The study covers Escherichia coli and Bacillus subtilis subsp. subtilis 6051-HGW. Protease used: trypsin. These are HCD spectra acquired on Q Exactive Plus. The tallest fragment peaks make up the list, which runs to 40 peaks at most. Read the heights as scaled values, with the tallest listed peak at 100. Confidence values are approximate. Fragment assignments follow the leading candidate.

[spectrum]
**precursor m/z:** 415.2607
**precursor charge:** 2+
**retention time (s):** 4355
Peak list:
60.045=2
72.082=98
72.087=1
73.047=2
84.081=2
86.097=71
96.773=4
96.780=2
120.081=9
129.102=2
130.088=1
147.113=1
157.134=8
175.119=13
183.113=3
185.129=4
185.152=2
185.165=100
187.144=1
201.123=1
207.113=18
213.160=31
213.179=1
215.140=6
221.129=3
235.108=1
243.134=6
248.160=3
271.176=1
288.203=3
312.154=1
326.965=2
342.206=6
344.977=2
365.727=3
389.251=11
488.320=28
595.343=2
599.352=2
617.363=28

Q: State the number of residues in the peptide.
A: Peptide length = 7 residues.

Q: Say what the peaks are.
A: 72.08: imm V | 86.10: imm L/I | 175.12: y1 | 183.11: int. VT-H2O | 185.17: a2 | 187.14: int. TL-CO | 201.12: int. VT | 213.16: b2 | 215.14: int. TL | 243.13: int. LE | 271.18: y2-NH3 | 288.20: y2 | 342.21: b3 | 365.73: y6²⁺ | 389.25: y3 | 488.32: y4 | 599.35: y5-H2O | 617.36: y5

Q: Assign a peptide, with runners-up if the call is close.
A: VLEVTLR (confident)

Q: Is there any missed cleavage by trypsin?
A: No site was missed.

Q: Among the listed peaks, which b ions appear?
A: b2 and b3.

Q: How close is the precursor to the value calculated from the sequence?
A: m/z (calc) = 415.2607; error = -0.1 ppm.

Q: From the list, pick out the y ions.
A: y1, y2, y3, y4, y5 and y6.